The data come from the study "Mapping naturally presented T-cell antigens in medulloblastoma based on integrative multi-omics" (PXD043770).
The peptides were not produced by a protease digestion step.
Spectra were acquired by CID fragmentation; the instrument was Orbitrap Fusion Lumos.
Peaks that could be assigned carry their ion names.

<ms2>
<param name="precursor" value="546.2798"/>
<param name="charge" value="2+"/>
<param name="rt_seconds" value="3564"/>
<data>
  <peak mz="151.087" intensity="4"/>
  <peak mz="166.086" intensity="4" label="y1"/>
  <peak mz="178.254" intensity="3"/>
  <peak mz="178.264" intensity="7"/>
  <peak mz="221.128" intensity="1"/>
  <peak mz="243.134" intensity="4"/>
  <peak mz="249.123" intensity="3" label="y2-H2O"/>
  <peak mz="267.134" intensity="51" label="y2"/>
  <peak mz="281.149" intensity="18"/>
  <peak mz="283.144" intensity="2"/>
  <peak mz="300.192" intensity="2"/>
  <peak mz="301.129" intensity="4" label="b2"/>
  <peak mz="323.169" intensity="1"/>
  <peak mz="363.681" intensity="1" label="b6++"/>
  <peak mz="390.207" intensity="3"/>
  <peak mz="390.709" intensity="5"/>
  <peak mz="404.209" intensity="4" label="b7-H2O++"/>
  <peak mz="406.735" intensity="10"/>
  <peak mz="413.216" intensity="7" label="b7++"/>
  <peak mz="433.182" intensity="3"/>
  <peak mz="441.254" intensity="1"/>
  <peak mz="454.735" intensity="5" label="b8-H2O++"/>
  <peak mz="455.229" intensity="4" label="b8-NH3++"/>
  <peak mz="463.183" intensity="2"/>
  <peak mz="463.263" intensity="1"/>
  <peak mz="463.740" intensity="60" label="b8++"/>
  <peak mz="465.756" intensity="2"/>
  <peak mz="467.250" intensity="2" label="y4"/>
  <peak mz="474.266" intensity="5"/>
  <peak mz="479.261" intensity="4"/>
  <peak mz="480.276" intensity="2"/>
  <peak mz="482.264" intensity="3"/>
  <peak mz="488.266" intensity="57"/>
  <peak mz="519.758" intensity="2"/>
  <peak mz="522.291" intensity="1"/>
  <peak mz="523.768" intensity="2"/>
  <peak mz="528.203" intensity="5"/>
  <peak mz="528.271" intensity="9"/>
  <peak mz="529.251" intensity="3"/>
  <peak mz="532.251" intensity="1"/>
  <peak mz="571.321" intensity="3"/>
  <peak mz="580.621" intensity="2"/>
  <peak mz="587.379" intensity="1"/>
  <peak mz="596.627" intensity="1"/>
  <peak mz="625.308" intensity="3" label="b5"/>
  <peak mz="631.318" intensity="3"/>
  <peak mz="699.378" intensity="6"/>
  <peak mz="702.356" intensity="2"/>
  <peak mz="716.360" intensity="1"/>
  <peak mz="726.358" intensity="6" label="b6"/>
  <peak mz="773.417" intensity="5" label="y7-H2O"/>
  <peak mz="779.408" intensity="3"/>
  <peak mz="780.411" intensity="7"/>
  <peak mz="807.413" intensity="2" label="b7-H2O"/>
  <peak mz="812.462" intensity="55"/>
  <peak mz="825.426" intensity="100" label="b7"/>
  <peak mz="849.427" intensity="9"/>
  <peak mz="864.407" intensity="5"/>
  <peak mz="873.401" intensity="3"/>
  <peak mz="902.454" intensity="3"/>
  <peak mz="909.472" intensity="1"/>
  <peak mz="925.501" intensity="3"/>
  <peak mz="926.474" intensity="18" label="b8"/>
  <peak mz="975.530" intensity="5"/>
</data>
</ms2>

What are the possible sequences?
HYPLNTVTF, 0.99
Apparently also in the isolation window: LEFAVVHNY [z=2] - b2 at 243.13; y3 at 433.18; y4 at 532.25; y5 at 631.32; y6 at 702.36; y7 at 849.43